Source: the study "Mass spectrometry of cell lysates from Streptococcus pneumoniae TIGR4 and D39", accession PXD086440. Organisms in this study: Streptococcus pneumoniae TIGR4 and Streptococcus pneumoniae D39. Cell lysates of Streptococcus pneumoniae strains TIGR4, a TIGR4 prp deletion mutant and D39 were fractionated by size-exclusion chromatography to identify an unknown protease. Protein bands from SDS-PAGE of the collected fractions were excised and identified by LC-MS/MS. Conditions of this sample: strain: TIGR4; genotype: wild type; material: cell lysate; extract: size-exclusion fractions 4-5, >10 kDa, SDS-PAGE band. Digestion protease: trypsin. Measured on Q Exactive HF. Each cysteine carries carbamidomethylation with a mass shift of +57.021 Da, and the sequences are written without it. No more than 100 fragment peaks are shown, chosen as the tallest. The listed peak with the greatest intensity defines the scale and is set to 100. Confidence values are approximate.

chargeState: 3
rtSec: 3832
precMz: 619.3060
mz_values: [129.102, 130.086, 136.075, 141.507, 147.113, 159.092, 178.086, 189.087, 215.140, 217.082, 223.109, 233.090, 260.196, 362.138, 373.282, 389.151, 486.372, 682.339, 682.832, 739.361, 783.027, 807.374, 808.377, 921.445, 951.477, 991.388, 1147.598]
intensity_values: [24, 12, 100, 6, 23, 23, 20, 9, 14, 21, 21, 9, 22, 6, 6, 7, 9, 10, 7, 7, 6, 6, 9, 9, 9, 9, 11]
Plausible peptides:
* YSELSEEEKCDLLLK | 90%
PTMs: only the fixed ones | Calculated mass: 1854.8921 Da | Cleavages seen: 6 of 14 | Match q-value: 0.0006 | Source protein: Phosphoenolpyruvate carboxylase (ppc, Q04KL8) | Protein positions: 421-435 | Protein's organism: Streptococcus pneumoniae | Order not fixed by the main ion series: Y1-L4, S5-E6, E7-D11
Peak labels: 136.075 = immonium Y, 129.102 = y1-H2O, 147.113 = y1, 260.196 = y2, 223.109 = a2, 217.082 = SE internal, 130.086 = y1-NH3, 1147.598 = y9, 682.339 = y11^2+, 233.090 = b2-H2O, 189.087 = SE-CO internal, 486.372 = y4, 389.151 = CDL internal, 373.282 = y3, 362.138 = b3-H2O